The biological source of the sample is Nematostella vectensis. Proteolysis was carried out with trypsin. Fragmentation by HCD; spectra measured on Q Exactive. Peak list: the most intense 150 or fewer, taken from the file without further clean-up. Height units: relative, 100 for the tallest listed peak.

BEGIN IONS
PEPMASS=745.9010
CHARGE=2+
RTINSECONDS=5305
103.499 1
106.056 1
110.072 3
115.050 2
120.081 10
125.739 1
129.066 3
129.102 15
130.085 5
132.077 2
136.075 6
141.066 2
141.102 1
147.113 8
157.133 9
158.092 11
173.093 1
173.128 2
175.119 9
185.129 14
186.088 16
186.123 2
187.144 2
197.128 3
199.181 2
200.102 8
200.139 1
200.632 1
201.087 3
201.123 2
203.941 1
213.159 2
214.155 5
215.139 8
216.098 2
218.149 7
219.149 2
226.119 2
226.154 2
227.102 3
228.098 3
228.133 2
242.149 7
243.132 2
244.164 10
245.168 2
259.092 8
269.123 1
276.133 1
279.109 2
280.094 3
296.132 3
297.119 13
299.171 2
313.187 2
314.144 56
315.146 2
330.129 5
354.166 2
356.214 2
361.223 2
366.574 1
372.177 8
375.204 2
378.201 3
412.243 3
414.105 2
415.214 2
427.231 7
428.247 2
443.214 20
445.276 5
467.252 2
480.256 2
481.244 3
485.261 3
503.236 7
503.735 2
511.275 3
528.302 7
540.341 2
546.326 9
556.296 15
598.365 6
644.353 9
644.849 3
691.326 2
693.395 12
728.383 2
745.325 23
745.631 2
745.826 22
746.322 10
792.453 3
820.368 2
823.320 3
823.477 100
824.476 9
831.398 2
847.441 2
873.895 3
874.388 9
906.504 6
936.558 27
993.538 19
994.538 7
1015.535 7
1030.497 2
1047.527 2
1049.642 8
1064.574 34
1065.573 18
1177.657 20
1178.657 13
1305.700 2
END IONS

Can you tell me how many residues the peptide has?
Number of residues: 14.

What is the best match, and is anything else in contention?
1. NAQIASNVFTNLAK (confident, 99%)

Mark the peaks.
y1	147.113
y2	218.149
y4	445.276
y5	546.326
y6	693.395
y7	792.453
y8	906.504
y9	993.538
y10	1064.574
y11	1177.657
y12	1305.700
b2	186.088
b3	314.144
b4	427.231
y1-H2O	129.102
y1-NH3	130.085
y2-H2O	200.139
y2-NH3	201.123
y4-NH3	428.247
y12-H2O^2	644.353
b3-H2O	296.132
b3-NH3	297.119
b5-H2O	480.256
b5-NH3	481.244
a2	158.092
int NLA	299.171
int AQI	313.187
F immonium	120.081
b3 iso1	315.146
y12-H2O^2 iso1	644.849
y9 iso1	994.538
y10 iso1	1065.573
y11 iso1	1178.657